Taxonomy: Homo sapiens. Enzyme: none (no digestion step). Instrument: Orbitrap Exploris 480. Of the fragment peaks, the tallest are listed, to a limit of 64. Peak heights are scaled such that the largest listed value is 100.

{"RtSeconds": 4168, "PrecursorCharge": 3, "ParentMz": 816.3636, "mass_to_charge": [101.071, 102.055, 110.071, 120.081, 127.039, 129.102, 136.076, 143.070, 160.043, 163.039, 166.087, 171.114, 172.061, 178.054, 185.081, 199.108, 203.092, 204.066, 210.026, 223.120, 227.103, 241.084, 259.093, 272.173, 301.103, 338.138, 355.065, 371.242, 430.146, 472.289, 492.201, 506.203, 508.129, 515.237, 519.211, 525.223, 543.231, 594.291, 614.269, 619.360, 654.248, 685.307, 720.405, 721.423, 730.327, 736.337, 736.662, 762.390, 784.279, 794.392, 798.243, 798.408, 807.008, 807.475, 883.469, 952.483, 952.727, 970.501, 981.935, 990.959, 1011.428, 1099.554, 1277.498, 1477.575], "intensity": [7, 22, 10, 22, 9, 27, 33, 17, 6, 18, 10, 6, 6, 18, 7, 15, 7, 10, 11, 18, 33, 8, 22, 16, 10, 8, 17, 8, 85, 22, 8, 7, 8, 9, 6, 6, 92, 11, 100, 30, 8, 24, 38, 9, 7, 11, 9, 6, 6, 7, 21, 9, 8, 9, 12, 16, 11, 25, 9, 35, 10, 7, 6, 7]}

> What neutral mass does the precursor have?
Neutral mass = 3 × (m/z − 1.00728) = 2446.069 Da.

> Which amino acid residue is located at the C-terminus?
Arginine [R].

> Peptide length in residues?
It has 21 residues.

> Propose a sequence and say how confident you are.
{"(pyro)-QEPEPC(cam)HPGFDAESYTFTVPR": "confident, 99%"}

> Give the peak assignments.
101.071  imm(Q)
102.055  imm(E)
110.071  imm(H)
120.081  imm(F)
136.076  imm(Y)
241.084  b2
272.173  y2
338.138  b3
371.242  y3
472.289  y4
492.201  PC(cam)HP internal
619.360  y5
720.405  y6
736.337  y19^3
883.469  y7
952.483  y8-H2O
970.501  y8
981.935  y17-H2O^2
990.959  y17^2
1099.554  y9
1277.498  b11
1477.575  b13